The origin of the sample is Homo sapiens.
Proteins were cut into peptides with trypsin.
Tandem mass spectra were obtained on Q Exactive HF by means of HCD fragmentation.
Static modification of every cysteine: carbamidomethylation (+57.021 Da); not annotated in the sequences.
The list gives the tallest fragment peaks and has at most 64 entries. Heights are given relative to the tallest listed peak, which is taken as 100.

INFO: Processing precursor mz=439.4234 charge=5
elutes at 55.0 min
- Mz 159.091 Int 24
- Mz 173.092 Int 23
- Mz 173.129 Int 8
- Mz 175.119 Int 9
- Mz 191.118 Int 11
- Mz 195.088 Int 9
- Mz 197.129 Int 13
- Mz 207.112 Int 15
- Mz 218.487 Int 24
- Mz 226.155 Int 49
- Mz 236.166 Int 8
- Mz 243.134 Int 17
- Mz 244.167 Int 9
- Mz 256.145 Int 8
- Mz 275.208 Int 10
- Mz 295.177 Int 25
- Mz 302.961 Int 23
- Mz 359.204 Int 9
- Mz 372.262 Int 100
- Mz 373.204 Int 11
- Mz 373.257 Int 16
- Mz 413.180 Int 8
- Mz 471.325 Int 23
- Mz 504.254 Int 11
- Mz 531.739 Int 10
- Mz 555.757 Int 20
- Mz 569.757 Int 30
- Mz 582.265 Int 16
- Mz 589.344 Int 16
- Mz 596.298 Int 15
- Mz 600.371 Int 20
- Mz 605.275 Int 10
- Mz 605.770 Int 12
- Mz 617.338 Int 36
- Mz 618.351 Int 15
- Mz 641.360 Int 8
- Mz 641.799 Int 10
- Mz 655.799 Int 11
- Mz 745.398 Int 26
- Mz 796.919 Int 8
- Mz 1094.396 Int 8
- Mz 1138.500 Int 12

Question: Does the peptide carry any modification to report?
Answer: No, none.

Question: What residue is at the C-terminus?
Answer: K, that is, lysine.

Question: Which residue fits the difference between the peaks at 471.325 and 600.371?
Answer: Peak-to-peak difference 129.046; matches glutamate (E), residue mass 129.043.

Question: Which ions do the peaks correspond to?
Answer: 372.262 -> y3, 295.177 -> y7+++, 159.091 -> immonium W, 471.325 -> y4, 173.092 -> b2, 600.371 -> y5, 582.265 -> b11++, 596.298 -> y15+++, 373.204 -> y9+++, 655.799 -> b12++, 275.208 -> y2, 236.166 -> y4++, 413.180 -> internal-PWE, 796.919 -> y13++

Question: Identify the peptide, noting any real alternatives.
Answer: TAAYGHFGRDSFPWEVPKK [99%]

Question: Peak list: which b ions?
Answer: b2, b11 and b12.

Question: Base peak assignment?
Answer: It is y3 at m/z 372.262: the last 3 residues (PKK), charge 1+.

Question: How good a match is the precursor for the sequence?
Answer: Theory gives m/z 439.4233; the error is then +0.1 ppm.